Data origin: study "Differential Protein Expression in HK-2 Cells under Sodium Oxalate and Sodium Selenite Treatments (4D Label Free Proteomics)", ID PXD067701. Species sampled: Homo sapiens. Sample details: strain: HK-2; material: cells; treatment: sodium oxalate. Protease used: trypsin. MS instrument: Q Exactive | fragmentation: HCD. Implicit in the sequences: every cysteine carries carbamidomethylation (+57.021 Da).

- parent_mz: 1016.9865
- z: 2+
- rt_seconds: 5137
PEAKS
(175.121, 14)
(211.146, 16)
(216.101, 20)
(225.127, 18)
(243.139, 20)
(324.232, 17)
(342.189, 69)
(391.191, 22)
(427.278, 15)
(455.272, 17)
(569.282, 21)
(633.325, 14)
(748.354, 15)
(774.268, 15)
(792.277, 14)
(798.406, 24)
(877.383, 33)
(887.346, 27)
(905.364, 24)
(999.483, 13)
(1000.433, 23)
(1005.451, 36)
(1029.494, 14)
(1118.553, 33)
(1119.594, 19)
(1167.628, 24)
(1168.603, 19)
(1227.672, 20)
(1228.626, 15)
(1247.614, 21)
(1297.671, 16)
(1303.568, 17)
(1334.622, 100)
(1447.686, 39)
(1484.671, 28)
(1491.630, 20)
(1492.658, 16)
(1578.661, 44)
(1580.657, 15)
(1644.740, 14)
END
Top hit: MPLISSTCDMVSAAYASTK, probability 55%
Neutral mass: 2031.958 Da
Fragment ions:
b3 342.189
y15 1578.661
b9 1005.451
y8 798.406
y14 1491.630
y12 1303.568
internal PLI 324.232
b4 455.272
a4 427.278